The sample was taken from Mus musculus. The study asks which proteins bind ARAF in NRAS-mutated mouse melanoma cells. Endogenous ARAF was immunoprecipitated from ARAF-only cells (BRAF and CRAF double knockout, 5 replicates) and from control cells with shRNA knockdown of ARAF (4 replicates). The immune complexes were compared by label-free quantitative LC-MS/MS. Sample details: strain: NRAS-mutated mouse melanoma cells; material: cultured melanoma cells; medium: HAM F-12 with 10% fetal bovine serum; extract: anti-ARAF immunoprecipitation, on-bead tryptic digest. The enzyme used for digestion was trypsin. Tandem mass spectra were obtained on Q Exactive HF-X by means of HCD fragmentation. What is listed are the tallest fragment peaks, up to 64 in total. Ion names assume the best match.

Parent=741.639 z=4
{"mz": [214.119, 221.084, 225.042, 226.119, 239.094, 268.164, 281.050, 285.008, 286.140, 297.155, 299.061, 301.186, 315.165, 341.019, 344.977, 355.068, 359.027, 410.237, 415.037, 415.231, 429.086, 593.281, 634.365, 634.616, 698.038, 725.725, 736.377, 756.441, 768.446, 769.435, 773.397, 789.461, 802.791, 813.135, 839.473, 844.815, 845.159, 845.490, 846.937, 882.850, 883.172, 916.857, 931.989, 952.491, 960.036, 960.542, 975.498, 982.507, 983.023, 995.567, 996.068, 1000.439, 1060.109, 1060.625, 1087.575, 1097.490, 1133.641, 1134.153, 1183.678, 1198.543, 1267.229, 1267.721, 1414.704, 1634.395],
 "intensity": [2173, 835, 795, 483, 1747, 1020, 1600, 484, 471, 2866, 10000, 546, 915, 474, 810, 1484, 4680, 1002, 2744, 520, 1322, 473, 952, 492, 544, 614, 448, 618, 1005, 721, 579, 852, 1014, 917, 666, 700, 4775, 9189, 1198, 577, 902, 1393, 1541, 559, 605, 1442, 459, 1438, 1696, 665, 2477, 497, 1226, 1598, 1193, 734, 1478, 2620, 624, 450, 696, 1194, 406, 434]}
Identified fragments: 773.397 y14²⁺, 846.937 y15²⁺, 931.989 y17²⁺, 982.507 y18²⁺, 1087.575 y20²⁺, 1414.704 y12-NH3, 736.377 y13-NH3²⁺
Best candidate: QADFVQTPITGIFGGHIRSVVYQQSSK - 60%; another sequence or form - 40%
Neutral mass: 2962.527 Da